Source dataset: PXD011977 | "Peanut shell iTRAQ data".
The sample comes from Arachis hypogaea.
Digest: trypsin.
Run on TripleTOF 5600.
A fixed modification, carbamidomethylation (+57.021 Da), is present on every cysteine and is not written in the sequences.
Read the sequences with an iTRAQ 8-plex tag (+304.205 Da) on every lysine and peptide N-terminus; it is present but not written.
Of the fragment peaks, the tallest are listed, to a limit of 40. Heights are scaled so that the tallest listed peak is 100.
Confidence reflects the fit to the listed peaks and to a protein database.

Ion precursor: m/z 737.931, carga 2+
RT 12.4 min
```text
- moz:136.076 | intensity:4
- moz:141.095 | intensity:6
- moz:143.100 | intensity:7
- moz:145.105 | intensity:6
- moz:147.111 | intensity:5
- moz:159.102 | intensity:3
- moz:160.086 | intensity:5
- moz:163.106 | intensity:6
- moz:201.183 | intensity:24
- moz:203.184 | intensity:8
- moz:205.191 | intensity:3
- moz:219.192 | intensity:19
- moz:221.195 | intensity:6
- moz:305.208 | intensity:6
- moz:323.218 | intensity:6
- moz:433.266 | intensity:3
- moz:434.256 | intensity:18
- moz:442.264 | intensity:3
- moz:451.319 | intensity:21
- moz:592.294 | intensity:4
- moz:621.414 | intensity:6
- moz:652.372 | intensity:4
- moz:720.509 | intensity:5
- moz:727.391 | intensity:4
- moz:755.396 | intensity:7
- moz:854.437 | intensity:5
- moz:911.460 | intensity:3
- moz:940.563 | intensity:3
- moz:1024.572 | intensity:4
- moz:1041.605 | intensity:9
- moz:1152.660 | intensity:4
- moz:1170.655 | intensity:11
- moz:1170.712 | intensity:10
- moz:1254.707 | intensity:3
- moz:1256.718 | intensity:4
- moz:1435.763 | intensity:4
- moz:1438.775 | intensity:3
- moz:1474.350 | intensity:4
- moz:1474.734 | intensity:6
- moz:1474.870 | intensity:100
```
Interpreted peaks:
y1 +K 451.319
y3 +GL 621.414
y6 +GYV 940.563
y7 +T 1041.605
b1 +E 434.256
b4 +TGY 755.396
b5 +V 854.437
b6 +G 911.460
b7 +L 1024.572
a4 727.391
prec 1474.870
Y immonium 136.076
Best match: ETGYVGLK 90%
PTMs: only the fixed ones
Formula: C53[13C]14H111N15[15N]2O19
Theoretical neutral mass: 1473.8653 Da
Cleavages seen: 6 of 7
Observed mass: 1473.847 Da
Order taken from the database: G3-Y4